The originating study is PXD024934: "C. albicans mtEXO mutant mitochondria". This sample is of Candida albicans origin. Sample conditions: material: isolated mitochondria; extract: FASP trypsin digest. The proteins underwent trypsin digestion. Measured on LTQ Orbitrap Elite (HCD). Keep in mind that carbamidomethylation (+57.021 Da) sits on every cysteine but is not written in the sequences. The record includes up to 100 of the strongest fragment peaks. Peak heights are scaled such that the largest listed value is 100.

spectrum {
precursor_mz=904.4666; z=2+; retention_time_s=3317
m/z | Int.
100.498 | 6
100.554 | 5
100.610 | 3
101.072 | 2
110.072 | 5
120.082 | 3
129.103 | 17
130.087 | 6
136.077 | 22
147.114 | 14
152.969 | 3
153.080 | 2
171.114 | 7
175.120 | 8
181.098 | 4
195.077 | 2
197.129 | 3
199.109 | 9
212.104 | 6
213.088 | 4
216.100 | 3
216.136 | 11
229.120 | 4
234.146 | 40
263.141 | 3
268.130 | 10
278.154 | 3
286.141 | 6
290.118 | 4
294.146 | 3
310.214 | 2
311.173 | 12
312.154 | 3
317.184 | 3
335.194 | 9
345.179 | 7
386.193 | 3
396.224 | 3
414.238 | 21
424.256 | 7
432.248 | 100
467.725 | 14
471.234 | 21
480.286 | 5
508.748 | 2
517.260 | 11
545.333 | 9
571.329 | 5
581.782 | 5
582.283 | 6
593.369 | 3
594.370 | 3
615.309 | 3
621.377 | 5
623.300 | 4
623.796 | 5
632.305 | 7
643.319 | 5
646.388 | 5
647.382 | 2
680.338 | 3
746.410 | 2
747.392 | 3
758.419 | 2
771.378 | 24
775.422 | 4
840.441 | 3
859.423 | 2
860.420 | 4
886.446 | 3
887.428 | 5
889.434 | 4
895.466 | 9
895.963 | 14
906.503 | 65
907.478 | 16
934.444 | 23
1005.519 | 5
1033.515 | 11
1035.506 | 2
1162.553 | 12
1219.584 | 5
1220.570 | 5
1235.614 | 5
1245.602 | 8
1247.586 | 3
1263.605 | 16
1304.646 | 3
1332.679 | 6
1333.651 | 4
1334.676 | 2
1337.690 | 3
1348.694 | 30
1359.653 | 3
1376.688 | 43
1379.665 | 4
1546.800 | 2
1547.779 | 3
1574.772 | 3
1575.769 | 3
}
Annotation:
| m/z | ion |
|---|---|
| 432.248 | y4 |
| 1376.688 | b12 |
| 234.146 | y2 |
| 1348.694 | a12 |
| 771.378 | b7 |
| 934.444 | b8 |
| 136.077 | Imm-Y |
| 414.238 | y4-H2O |
| 471.234 | b4 |
| 129.103 | y1-H2O |
| 1263.605 | b11 |
| 147.114 | y1 |
| 467.725 | b8 2+ |
| 895.963 | p-NH3 2+ |
| 1162.553 | b10 |
| 1033.515 | b9 |
| 216.136 | y2-H2O |
| 517.260 | b9 2+ |
| 268.130 | PTS-H2O internal |
| 545.333 | y5 |
| 335.194 | y3 |
| 895.466 | p-H2O 2+ |
| 199.109 | PT internal |
| 1245.602 | b11-H2O |
| 171.114 | PT-CO internal |
| 632.305 | b11 2+ |
| 286.141 | PTS internal |
| 130.087 | y1-NH3 |
| 582.283 | b10 2+ isotope |
| 643.319 | b6 |
| 1005.519 | a9 |
| 1235.614 | a11 |
| 623.796 | b11-NH3 2+ |
| 581.782 | b10 2+ |
| 181.098 | PT-H2O internal |
| 623.300 | b11-H2O 2+ |
| 229.120 | VE internal |
| 775.422 | y7 |
| 317.184 | y3-H2O |
| 1359.653 | b12-NH3 |
| 263.141 | YV internal |
| 680.338 | b12-NH3 2+ |
| 101.072 | Imm-Q |
| 508.748 | b9-NH3 2+ |
Interpretation: RAQDTAQYVETLPTSK (confidence 99%)
Modifications: none
Calculated monoisotopic mass: 1806.9112 Da
Mass error: +4.1 ppm
Cleavages seen: 11 of 15
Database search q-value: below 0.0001
Protein: HotDog ACOT-type domain-containing protein (CAALFM_C404160WA, Q5A5V8)
Residues: 492-507
Species: Candida albicans